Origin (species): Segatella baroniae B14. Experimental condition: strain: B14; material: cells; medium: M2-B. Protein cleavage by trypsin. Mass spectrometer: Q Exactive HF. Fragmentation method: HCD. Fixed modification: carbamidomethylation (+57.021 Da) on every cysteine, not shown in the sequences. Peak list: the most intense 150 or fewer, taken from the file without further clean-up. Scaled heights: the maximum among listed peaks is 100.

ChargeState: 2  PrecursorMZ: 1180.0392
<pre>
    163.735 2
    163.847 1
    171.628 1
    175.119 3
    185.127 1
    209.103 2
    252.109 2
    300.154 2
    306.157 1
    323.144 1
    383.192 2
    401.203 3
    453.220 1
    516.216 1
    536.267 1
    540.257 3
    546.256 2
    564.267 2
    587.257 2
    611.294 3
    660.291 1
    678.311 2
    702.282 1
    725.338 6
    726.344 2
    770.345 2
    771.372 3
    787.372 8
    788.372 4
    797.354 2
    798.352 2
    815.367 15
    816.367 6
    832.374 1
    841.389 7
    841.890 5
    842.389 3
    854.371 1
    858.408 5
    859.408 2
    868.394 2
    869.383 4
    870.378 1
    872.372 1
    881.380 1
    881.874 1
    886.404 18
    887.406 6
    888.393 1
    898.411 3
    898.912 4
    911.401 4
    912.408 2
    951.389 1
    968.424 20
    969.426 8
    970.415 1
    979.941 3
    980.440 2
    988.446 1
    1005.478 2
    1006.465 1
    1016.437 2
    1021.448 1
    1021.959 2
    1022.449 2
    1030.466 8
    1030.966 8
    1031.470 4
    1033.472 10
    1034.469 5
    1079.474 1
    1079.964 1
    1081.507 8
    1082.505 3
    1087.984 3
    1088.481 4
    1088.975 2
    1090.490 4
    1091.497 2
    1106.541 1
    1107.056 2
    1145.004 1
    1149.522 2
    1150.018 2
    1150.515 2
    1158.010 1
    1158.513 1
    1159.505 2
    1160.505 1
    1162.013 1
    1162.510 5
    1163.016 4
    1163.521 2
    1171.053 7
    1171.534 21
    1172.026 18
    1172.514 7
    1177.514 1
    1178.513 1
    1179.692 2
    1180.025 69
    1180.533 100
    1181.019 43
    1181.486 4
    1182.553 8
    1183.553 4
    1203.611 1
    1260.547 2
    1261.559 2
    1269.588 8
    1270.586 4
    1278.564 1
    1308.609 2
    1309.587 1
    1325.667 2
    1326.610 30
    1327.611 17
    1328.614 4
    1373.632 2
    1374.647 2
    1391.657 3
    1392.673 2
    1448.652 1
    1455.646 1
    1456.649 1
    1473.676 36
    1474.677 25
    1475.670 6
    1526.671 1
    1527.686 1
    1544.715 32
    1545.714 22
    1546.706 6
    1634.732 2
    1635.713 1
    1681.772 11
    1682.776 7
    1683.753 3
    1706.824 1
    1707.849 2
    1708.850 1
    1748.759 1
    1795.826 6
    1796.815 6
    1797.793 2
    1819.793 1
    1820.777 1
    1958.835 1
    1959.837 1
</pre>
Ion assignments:
175.119 y1 +R
306.157 y2 +M
453.220 y3 +F
540.257 y4 +S
611.294 y5 +A
725.338 y6 +N
854.371 y7 +E
911.401 y8 +G
968.424 y9 +G
1081.507 y10 +I
1182.553 y11 +T
1269.588 y12 +S
1326.610 y13 +G
1473.676 y14 +F
1544.715 y15 +A
1681.772 y16 +H
841.389 y16++
1795.826 y17 +N
898.411 y17++
979.941 y18++ +Y
1030.466 y19++ +T
1087.984 y20++ +D
185.127 b2 +AL
300.154 b3 +D
401.203 b4 +T
564.267 b5 +Y
678.311 b6 +N
815.367 b7 +H
886.404 b8 +A
1033.472 b9 +F
1090.490 b10 +G
1177.514 b11 +S
1278.564 b12 +T
1391.657 b13 +I
1634.732 b16 +GGE
951.389 y9-NH3
1308.609 y13-H2O
1309.587 y13-NH3
1456.649 y14-NH3
1527.686 y15-NH3
832.374 y16-H2O++
1021.448 y19-H2O++
1021.959 y19-NH3++
1079.474 y20-NH3++
383.192 b4-H2O
546.256 b5-H2O
660.291 b6-H2O
797.354 b7-H2O
868.394 b8-H2O
869.383 b8-NH3
1016.437 b9-NH3
1159.505 b11-H2O
1260.547 b12-H2O
1373.632 b13-H2O
536.267 a5
787.372 a7
858.408 a8
1005.478 a9
1149.522 a11
1171.534 prec-NH3++
209.103 HA internal
252.109 NH internal
323.144 NHA internal
516.216 TYNH internal
726.344 y6 isotope
788.372 a7 isotope
798.352 b7-H2O isotope
816.367 b7 isotope
841.890 y16++ isotope
842.389 y16++ 2nd isotope
859.408 a8 isotope
887.406 b8 isotope
898.912 y17++ isotope
912.408 y8 isotope
969.426 y9 isotope
980.440 y18++ isotope
1030.966 y19++ isotope
1031.470 y19++ 2nd isotope
1034.469 b9 isotope
1082.505 y10 isotope
1088.481 y20++ isotope
1088.975 y20++ 2nd isotope
1091.497 b10 isotope
1160.505 b11-H2O isotope
1172.026 prec-NH3++ isotope
1178.513 b11 isotope
1183.553 y11 isotope
1261.559 b12-H2O isotope
1270.586 y12 isotope
1327.611 y13 isotope
1328.614 y13 2nd isotope
1374.647 b13-H2O isotope
1392.673 b13 isotope
1474.677 y14 isotope
1475.670 y14 2nd isotope
1545.714 y15 isotope
1546.706 y15 2nd isotope
1682.776 y16 isotope
1796.815 y17 isotope
Leading candidate: ALDTYNHAFGSTIGGENASFMR
Est. probability: 99%
Chemical formula: C102H151N29O34S
Intensity explained: 64%
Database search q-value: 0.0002
Source protein: Uncharacterized protein (PBR_1730, D8DW09)
Position in protein: 252-273
Order not shown by the fragments: A1-L2